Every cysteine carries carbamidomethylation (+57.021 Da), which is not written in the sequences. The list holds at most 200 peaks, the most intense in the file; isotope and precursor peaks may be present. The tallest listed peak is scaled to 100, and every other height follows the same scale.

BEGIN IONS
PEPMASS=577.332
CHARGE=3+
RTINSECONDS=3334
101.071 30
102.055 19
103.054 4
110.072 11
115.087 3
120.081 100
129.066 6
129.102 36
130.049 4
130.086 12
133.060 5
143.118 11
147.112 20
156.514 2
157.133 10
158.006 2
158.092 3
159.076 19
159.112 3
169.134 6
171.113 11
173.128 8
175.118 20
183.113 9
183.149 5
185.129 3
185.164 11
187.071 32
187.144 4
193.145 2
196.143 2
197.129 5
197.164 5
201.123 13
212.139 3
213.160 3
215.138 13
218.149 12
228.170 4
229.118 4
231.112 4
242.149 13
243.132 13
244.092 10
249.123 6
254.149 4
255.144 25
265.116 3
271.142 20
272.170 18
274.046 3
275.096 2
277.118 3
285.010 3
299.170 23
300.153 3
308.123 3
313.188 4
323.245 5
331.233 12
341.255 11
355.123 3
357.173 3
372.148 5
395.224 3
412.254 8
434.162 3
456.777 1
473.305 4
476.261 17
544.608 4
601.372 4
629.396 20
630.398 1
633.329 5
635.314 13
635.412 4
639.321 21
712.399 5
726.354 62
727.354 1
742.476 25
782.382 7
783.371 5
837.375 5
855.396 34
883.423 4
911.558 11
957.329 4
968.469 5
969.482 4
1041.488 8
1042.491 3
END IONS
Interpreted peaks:
ion	m/z
y1 +K	147.112
y2 +A	218.149
y3 +I	331.233
y6 +GLQ	629.396
y7 +I	742.476
b2 +KV	228.170
b3 +I	341.255
b6 +DQQ	712.399
y1-18	129.102
y1-17	130.086
y2-17	201.123
b3-18	323.245
internal-GLQ	299.170
internal-QIA	313.188
internal-IDQ	357.173
internal-DQQ	372.148
internal-IGLQ	412.254
imm. Q	101.071
imm. E	102.055
imm. F	120.081
y6+i	630.398
Candidate sequences:
- KVIDQQFEIGLQIAK, probability 99%
Mods: none | Elemental formula: C79H132N20O23 | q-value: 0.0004 | Measured neutral mass: 1728.974 Da | Order not shown by the fragments: K1-V2, D4-Q6, F7-E8, G10-Q12
Apparently also in the isolation window: DALESYGFPR [z=2] - y1 175.118, b2 187.071, y2 272.170, b3 300.153, y4 476.261, y5 639.321, y6 726.354, y7 855.396

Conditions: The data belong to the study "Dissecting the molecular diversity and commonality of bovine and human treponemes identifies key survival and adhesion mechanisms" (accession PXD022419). The sample: material: cell pellet. Proteins were digested with trypsin. Data were collected on Q Exactive.